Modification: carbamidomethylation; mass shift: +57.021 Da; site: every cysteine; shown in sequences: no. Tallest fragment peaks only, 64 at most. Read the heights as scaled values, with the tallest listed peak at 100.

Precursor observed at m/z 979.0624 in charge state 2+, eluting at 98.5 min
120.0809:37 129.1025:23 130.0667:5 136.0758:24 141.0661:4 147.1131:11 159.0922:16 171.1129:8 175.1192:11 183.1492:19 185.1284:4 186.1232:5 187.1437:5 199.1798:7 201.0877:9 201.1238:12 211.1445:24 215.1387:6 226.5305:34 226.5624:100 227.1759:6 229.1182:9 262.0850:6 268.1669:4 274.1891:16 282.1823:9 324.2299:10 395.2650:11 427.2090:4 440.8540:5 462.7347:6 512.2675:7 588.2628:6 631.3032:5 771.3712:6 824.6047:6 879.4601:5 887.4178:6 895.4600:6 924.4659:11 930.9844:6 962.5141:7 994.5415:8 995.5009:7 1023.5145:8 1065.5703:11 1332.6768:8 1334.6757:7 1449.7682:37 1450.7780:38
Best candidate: LAPLLPTSVAVVYFPDVR
Probability: 99%
PTMs: none; Elemental formula: C94H149N21O24; Mass error: +0.9 ppm; Intensity explained: 34%; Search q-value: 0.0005; Protein: D-lactate dehydrogenase (cytochrome) (FOMPIDRAFT_129619, S8FJL4)
Assigned peaks: 120.0809: F immonium, 136.0758: Y immonium, 175.1192: y1, 185.1284: b2, 274.1891: y2, 282.1823: b3, 324.2299: int PLL, 395.2650: b4, 895.4600: y7, 994.5415: y8, 1065.5703: y9, 1449.7682: y13, 1450.7780: y13 M+1

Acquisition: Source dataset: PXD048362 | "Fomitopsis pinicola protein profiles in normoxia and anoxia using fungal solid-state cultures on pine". The sample is from Fomitopsis pinicola. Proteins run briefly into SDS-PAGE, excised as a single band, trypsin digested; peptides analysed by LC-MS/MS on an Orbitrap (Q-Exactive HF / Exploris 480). Proteolytic enzyme: trypsin. Which instrument? Orbitrap Exploris 480.